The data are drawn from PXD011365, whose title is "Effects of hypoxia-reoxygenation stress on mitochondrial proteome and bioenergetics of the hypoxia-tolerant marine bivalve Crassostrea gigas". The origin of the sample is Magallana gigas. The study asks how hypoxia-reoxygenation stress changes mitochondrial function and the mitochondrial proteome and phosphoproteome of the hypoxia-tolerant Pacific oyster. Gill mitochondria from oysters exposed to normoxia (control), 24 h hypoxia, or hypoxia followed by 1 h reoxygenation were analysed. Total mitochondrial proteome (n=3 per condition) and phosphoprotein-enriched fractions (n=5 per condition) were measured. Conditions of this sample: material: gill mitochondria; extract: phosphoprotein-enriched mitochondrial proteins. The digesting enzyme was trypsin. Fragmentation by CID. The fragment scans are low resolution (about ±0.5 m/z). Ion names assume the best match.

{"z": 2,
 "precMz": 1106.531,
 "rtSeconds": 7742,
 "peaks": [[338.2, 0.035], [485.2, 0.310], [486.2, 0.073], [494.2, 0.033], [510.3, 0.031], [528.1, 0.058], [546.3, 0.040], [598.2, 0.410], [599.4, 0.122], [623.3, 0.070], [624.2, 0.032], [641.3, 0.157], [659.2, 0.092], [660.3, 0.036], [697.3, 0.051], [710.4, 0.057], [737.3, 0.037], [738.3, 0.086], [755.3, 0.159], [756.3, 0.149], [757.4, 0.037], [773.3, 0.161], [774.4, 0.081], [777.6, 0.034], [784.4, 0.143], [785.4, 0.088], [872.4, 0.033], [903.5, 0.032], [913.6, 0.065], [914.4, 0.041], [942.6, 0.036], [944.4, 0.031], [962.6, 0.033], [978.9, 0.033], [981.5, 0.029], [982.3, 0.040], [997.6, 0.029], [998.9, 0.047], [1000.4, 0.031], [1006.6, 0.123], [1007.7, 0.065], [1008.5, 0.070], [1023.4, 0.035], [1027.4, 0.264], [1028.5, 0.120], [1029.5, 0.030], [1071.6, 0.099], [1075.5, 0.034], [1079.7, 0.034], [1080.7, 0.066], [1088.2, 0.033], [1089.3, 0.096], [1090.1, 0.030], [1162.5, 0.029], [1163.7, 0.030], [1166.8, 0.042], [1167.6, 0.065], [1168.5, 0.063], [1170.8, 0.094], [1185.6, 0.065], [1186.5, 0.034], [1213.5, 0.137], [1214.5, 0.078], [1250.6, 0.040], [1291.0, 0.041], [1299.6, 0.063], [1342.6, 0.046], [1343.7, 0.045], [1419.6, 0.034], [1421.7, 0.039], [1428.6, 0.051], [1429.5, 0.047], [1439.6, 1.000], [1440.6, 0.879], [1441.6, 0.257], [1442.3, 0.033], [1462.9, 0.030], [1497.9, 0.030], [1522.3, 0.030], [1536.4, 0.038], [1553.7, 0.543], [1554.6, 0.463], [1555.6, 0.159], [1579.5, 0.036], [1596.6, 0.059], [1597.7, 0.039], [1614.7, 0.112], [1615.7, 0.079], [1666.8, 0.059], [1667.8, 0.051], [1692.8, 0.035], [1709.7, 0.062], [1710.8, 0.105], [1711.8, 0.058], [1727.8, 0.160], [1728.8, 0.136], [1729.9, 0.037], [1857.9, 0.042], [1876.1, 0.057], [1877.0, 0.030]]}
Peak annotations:
338.2: y2
485.2: y3
598.2: y4
697.3: y5
784.4: y6
913.6: y7
1027.4: y8
1213.5: y9
1342.6: y10
1439.6: y11
1553.7: y12
1666.8: y13
1006.6: y16^2+
546.3: b5
659.2: b6
773.3: b7
1185.6: b10
1299.6: b11
1428.6: b12
1614.7: b14
1727.8: b15
1421.7: y11-H2O
528.1: b5-H2O
641.3: b6-H2O
755.3: b7-H2O
982.3: b9-NH3
1596.6: b14-H2O
1709.7: b15-H2O
1710.8: b15-NH3
486.2: y3 13C
599.4: y4 13C
660.3: b6 13C
774.4: b7 13C
785.4: y6 13C
914.4: y7 13C
1028.5: y8 13C
1186.5: b10 13C
1214.5: y9 13C
1343.7: y10 13C
1429.5: b12 13C
1440.6: y11 13C
1554.6: y12 13C
1615.7: b14 13C
1667.8: y13 13C
1711.8: b15-NH3 13C
1728.8: b15 13C
Hits: {"TVEDTINPEWNESVIFYR": 0.99}
Calculated monoisotopic mass: 2211.0484 Da; Share of listed intensity explained: 72%; Backbone bonds with an ion: 13 of 17; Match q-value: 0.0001